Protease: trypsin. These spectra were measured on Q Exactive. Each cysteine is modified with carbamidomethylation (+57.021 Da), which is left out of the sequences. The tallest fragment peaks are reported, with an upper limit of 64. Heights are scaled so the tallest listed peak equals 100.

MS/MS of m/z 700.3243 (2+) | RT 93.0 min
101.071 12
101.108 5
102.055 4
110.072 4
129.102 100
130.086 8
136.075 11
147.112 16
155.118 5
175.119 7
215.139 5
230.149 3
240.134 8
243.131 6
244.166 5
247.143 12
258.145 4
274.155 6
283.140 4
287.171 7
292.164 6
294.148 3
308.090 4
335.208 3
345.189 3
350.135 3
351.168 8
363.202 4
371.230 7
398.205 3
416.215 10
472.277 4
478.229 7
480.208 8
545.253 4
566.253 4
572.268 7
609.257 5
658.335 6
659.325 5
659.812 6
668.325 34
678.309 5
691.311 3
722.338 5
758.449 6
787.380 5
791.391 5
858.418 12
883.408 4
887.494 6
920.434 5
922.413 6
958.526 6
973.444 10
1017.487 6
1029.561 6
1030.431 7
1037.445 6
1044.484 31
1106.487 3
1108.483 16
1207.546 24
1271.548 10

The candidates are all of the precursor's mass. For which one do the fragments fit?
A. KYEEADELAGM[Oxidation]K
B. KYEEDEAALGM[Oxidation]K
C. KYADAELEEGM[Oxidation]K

C
For the b and y ions, the match counts are 7 for A, 7 for B and 17 for C.

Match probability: 0.99
Ions assigned:
m/z 147.112: y1
m/z 294.148: y2
m/z 351.168: y3
m/z 480.208: y4
m/z 609.257: y5
m/z 722.338: y6
m/z 922.413: y8
m/z 1037.445: y9
m/z 1108.483: y10
m/z 1271.548: y11
m/z 292.164: b2
m/z 363.202: b3
m/z 478.229: b4
m/z 678.309: b6
m/z 791.391: b7
m/z 920.434: b8
m/z 1106.487: b10
m/z 129.102: y1-H2O
m/z 130.086: y1-NH3
m/z 230.149: y2-CH4SO
m/z 287.171: y3-CH4SO
m/z 416.215: y4-CH4SO
m/z 545.253: y5-CH4SO
m/z 658.335: y6-CH4SO
m/z 787.380: y7-CH4SO
m/z 858.418: y8-CH4SO
m/z 973.444: y9-CH4SO
m/z 1044.484: y10-CH4SO
m/z 1207.546: y11-CH4SO
m/z 274.155: b2-H2O
m/z 345.189: b3-H2O
m/z 101.108: a1
m/z 335.208: a3
m/z 668.325: p-CH4SO^2+
m/z 691.311: p-H2O^2+
m/z 350.135: internal-YAD
m/z 102.055: imm E
m/z 136.075: imm Y